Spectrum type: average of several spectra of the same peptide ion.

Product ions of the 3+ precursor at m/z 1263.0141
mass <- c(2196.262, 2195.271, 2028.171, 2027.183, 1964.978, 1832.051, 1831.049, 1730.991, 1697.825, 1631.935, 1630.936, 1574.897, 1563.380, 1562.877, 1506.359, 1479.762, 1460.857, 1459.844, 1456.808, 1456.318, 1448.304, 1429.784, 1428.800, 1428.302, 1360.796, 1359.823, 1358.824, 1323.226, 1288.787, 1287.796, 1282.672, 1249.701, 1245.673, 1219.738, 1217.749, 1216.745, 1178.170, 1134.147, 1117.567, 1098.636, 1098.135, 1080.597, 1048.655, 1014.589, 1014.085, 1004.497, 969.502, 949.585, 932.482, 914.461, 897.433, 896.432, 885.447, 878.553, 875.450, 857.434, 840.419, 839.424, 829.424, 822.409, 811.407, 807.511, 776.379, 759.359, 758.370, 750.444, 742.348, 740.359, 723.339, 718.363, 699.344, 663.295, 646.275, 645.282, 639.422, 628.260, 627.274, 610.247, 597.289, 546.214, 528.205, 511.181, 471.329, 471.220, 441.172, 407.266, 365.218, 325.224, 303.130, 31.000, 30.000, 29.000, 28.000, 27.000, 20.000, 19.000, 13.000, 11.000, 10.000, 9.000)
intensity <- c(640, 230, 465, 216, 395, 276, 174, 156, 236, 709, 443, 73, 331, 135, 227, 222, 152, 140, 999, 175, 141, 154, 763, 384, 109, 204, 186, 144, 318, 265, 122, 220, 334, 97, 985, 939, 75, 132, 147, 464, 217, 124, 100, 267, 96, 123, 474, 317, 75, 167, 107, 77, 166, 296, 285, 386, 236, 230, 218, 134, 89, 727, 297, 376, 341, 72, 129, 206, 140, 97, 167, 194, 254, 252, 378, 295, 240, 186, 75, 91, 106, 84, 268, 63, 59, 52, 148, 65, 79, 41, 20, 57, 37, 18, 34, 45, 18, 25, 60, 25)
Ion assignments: y4 = 471.329; y6 +PA = 639.422; y8 +PA = 807.511; y9 +A = 878.553; y10 +A = 949.585; y11 +V = 1048.655; y13 +PA = 1216.745; y14 +A = 1287.796; y15 +A = 1358.824; y16 +T = 1459.844; y17 +N(deam) = 1574.897; y18 +G = 1631.935; y19 +V = 1730.991; y20 +T = 1832.051; y22 +PV = 2028.171; y22++ = 1014.589; y24 +PA = 2196.262; y24++ = 1098.636; y25++ +A = 1134.147; y28++ +GSS = 1249.701; y29++ +F = 1323.226; y31++ +PL = 1428.302; y32++ +G = 1456.808; y33++ +V = 1506.359; y34++ +L = 1562.877; b3 +TNS = 303.130; b7 = 663.295; b8 +L = 776.379; b9 +V = 875.450; b10 +G = 932.482; y32-NH3++ = 1448.304; b6-H2O = 546.214; b7-H2O = 645.282; b7-NH3 = 646.275; b8-H2O = 758.370; b8-NH3 = 759.359; b9-H2O = 857.434; b10-H2O = 914.461; internal-PVK = 325.224; internal-PAPV = 365.218; y13 iso1 = 1217.749; y14 iso1 = 1288.787; y15 iso1 = 1359.823; y31++ iso1 = 1428.800; y16 iso1 = 1460.857; y34++ iso1 = 1563.380
Call: TNSSSSVLVGPLFGSSAPAPVTVGN(deam)TAAPAVAAPAPAPVKK (99%)
Elemental formula: C169H276N44O54 | Calculated mass: 3786.0204 Da | Matched intensity: 66% | Backbone bonds with an ion: 24 of 40 | From protein: Maltose operon periplasmic protein (malM, P03841) | Residues: 211-251

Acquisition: The sample was sourced from Escherichia coli. Fragmentation: HCD.